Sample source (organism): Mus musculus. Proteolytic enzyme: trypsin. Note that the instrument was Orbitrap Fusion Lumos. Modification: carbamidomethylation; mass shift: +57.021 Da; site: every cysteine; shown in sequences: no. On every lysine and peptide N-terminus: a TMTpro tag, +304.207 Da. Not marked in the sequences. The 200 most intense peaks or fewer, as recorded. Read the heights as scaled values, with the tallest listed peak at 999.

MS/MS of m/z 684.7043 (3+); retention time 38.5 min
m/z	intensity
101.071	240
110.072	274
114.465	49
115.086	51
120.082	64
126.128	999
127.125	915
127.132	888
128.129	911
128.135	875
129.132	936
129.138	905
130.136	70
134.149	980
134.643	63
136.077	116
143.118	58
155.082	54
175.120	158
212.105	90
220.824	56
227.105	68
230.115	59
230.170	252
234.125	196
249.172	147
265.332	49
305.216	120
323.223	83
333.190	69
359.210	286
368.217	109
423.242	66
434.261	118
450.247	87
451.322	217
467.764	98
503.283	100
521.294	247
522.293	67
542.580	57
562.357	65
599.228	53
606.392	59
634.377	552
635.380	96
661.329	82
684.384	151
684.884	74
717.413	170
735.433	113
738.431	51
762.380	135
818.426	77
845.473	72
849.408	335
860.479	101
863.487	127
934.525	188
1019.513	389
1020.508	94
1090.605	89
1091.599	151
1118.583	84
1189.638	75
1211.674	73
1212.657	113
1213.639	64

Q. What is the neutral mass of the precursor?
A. In daltons, 2051.091, from (m/z − 1.00728) × 3.

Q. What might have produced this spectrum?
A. ESLTQAVGLSTQAEGTR (very strong)

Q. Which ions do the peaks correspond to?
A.
| m/z | ion |
|---|---|
| 126.13 | tag reporter |
| 134.15 | tag reporter |
| 129.13 | tag reporter |
| 127.13 | tag reporter |
| 128.13 | tag reporter |
| 129.14 | tag reporter |
| 127.13 | tag reporter |
| 128.14 | tag reporter |
| 634.38 | b3 |
| 1019.51 | y10 |
| 849.41 | y8 |
| 521.29 | b2 |
| 101.07 | imm(Q) |
| 934.53 | b6 |
| 717.41 | b4-H2O |
| 175.12 | y1 |
| 762.38 | y7 |
| 863.49 | b5 |
| 305.22 | whole tag |
| 434.26 | b1 |
| 735.43 | b4 |
| 503.28 | b2-H2O |
| 635.38 | b3 M+1 |
| 1020.51 | y10 M+1 |
| 212.11 | internal-TQ-H2O |
| 1090.61 | b8 |
| 1118.58 | y11 |
| 661.33 | y6 |
| 1189.64 | y12 |
| 845.47 | b5-H2O |
| 130.14 | tag reporter |
| 333.19 | y3 |
| 522.29 | b2 M+1 |
| 230.12 | internal-TQ |
| 606.39 | a3 |

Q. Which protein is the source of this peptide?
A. Nucleoporin NUP188 (Nup188, Q6ZQH8), residues 1639 to 1655.